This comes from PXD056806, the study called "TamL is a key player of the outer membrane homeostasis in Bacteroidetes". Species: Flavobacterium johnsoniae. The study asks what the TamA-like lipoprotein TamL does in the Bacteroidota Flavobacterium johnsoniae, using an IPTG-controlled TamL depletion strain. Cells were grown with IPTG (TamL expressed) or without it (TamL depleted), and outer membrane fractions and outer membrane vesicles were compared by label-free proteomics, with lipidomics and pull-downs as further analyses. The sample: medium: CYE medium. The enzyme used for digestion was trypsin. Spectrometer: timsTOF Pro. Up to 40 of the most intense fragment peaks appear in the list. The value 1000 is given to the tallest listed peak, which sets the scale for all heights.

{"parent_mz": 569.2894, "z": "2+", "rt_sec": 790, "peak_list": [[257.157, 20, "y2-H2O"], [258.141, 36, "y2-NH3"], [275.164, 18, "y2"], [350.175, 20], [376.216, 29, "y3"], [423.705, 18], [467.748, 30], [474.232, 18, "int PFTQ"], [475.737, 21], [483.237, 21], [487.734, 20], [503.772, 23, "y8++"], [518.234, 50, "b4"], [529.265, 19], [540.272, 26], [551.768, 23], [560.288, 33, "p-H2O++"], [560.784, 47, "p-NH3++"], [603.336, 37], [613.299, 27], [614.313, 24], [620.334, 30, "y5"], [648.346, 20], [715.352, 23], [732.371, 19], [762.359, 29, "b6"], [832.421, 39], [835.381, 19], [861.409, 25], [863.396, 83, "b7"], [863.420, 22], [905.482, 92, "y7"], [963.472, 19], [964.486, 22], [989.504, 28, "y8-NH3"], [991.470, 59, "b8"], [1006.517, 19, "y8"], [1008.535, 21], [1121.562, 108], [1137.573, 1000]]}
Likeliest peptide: MTERPFTQK
Reliability: high, 99%
Elemental formula: C49H80N14O15S | Precursor error: -0.5 ppm | Explained intensity: 27% | Order not fixed by the main ion series: E3-R4, P5-F6